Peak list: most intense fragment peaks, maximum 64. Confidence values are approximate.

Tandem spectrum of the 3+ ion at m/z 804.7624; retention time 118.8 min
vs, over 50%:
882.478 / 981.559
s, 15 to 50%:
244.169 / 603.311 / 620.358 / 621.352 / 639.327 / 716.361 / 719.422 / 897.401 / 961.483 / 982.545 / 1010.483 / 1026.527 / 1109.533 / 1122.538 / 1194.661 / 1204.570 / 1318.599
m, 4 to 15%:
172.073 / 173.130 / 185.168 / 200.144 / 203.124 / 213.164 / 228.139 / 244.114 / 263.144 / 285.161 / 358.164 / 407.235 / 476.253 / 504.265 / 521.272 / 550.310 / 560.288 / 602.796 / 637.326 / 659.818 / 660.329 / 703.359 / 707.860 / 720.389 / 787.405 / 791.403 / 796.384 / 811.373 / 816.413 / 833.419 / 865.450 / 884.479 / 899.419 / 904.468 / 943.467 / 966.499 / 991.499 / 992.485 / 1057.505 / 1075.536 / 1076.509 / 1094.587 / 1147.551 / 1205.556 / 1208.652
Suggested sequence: EGILHAPDAGWGNLVYVVNYPK
P(correct): 0.99
Runners-up: n/a
Chemical formula: C113H166N28O31; Cleavages seen: 14 of 21; Protein match: TAR DNA-binding protein 43 (TARDBP, Q13148); Species: Homo sapiens; Observed mass: 2411.265 Da; Specificity: one end was not made by the enzyme; Residues the ladder does not order: E1-H5, P7-D8, P21-K22
Assigned peaks:
172.073: internal GN
185.168: internal LV-CO
213.164: internal LV
244.169: y2
285.161: internal GNL
407.235: y3
476.253: internal YVVN
521.272: y4
550.310: b5
602.796: b12++
603.311: y5-NH3
621.352: b6
659.818: b13++
707.860: b14-NH3++
716.361: b14++
719.422: y6
833.419: b8
865.450: y7-NH3
882.478: y7
904.468: b9
943.467: b10-H2O
961.483: b10
981.559: y8
991.499: y18-H2O++
1076.509: b20-NH3++
1147.551: b11
1204.570: b12
1208.652: y10
1318.599: b13

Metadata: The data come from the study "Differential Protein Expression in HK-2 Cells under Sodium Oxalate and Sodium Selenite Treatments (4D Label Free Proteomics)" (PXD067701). The sample was prepared from Homo sapiens. Sample conditions: strain: HK-2; material: cells; treatment: sodium oxalate. The digesting enzyme was trypsin. MS2 spectra: HCD, acquired on Q Exactive.